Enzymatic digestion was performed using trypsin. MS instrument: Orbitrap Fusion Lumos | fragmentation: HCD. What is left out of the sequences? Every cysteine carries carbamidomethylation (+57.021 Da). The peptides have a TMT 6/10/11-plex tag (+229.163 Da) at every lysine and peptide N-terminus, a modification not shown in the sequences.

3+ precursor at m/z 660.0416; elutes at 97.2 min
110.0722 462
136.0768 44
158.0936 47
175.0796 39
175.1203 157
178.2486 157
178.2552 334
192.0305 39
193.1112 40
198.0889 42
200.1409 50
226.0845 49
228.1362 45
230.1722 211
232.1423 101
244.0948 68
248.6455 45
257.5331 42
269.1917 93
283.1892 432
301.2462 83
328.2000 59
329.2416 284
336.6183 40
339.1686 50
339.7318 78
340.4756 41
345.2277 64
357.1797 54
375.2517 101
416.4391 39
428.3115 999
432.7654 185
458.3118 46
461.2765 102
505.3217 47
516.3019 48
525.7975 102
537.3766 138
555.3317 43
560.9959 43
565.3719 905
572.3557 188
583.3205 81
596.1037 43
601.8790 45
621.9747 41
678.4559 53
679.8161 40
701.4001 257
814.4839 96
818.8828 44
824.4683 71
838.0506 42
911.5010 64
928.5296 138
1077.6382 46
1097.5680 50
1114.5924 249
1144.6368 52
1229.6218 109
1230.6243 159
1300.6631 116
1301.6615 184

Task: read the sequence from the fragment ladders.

The precursor, m/z 660.0416 with charge state 3+, has neutral mass 1977.103 Da.

y series, read from the C-terminus, starting from water plus a proton (19.018):
y1 175.1203: +156.1025 = R
y2 232.1423: +57.0220 = G
y3 345.2277: +113.0854 = L/I
y4 458.3118: +113.0841 = L/I
y5 572.3557: +114.0439 = N
y6 701.4001: +129.0444 = E
y7 814.4839: +113.0838 = L/I
y8 928.5296: +114.0457 = N
y 1114.5924: +186.0628 = a gap that could be W, or A + D, or E + G
y 1229.6218: +115.0294 = D
y 1300.6631: +71.0413 = A
Difference between MH+ and the last y ion: 677.45 = a gap (residues unknown)

b ladder, starting at 1.007 for a proton, read from the N-terminus:
b1 329.2416: +328.2343 = V with the terminal +229.16
b2 428.3115: +99.0699 = V
b3 565.3719: +137.0604 = H
b4 678.4559: +113.0840 = L/I

Result: VVHLAD{186.0628}NLENLLGR, incomplete where a mass is shown. Any L could be I.

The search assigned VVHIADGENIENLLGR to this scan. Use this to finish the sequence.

The gap of 186.0628 is GE, calculated 186.064.
The whole peptide comes to 1977.085 Da, against 1977.103 measured.

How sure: near certain
Peaks accounted for: y1 at 175.1203, y2 at 232.1423, y3 at 345.2277, y4 at 458.3118, y5 at 572.3557, y6 at 701.4001, y7 at 814.4839, y8 at 928.5296, y10 at 1114.5924, y11 at 1229.6218, y12 at 1300.6631, b1 at 329.2416, b2 at 428.3115, b3 at 565.3719, b3^2 at 283.1892, b4 at 678.4559, b4^2 at 339.7318, b5^2 at 375.2517, b6^2 at 432.7654, b7^2 at 461.2765, b8^2 at 525.7975, y1-NH3 at 158.0936, y3-NH3 at 328.2000, y5-NH3 at 555.3317, y8-NH3 at 911.5010, y10-NH3 at 1097.5680, a1 at 301.2462, a3 at 537.3766, internal NI-CO at 200.1409, internal EN-H2O at 226.0845, internal NI at 228.1362, internal EN at 244.0948, internal ENI-H2O at 339.1686, internal ENI at 357.1797, imm(H) at 110.0722, intact tag at 230.1722, y11+i at 1230.6243, y12+i at 1301.6615